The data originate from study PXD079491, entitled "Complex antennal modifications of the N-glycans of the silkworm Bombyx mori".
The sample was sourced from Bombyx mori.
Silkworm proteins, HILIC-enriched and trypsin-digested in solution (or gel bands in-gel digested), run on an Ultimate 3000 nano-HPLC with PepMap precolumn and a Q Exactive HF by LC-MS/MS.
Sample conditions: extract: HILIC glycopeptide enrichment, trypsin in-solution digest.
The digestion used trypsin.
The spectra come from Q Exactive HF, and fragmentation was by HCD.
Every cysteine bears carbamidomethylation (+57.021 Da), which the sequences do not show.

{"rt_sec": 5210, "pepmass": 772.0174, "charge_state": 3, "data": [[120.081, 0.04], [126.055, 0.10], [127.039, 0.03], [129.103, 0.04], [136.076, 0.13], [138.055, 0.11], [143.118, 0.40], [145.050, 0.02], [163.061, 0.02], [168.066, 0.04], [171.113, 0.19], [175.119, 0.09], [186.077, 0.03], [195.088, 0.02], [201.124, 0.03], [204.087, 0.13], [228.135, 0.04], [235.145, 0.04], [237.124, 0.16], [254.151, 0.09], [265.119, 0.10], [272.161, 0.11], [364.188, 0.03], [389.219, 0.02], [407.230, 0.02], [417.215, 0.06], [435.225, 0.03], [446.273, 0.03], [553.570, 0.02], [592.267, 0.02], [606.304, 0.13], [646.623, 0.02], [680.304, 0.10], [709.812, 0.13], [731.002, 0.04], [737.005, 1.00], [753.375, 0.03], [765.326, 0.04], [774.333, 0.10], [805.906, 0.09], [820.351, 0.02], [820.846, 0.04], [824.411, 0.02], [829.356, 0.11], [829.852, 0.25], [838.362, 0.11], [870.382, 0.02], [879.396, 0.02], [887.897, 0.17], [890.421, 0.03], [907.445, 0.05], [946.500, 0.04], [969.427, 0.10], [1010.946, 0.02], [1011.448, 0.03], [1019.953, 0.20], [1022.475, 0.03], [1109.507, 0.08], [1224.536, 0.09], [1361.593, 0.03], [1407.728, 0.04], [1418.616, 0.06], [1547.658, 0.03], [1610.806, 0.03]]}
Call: unassigned
Precursor neutral mass: 2313.030 Da